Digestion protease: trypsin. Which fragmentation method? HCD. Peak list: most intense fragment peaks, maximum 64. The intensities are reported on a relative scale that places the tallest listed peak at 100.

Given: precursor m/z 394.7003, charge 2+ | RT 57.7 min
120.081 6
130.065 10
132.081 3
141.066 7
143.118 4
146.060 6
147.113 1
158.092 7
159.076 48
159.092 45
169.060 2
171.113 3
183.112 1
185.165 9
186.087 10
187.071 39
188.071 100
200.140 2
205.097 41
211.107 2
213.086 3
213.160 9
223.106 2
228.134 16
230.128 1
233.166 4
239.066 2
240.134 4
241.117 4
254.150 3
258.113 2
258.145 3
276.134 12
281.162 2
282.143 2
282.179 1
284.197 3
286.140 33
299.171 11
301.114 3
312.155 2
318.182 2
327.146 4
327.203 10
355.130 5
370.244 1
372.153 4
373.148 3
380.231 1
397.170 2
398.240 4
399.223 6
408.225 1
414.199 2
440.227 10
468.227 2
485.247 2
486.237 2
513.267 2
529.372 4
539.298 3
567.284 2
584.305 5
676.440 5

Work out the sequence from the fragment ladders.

Precursor m/z 394.7003, charge 2+, neutral mass 787.386 Da.

Beginning at a proton (1.007), read the b ions from the N-terminus:
b? 187.071: +186.064 = perhaps W, or A + D, or E + G (order unknown)
b? 286.140: +99.069 = V
b? 399.223: +113.083 = L/I
b? 513.267: +114.044 = N
b? 584.305: +71.038 = A
From the last b ion to the whole peptide (MH+ - H2O): 186.08 = W

From these steps alone: (186.064 Da)VLNAW. L = Leu or Ile.

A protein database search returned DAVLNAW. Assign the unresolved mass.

186.064: DA, 186.064 by calculation
Calculated mass 787.386 Da; observed 787.386 Da.

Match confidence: 95%
Marked peaks: 143.118 is int(AV-CO) | 158.092 is int(NA-CO) | 159.076 is a2 | 159.092 is imm W | 169.060 is b2-H2O | 171.113 is int(AV) | 185.165 is int(VL-CO) | 186.087 is int(NA) | 187.071 is b2 | 200.140 is int(LN-CO) | 205.097 is y1 | 213.160 is int(VL) | 228.134 is int(LN) | 258.145 is a3 | 276.134 is y2 | 284.197 is int(AVL) | 286.140 is b3 | 299.171 is int(LNA) | 327.203 is int(VLN) | 373.148 is y3-NH3 | 398.240 is int(AVLN) | 399.223 is b4 | 485.247 is y4-H2O | 486.237 is y4-NH3 | 513.267 is b5 | 584.305 is b6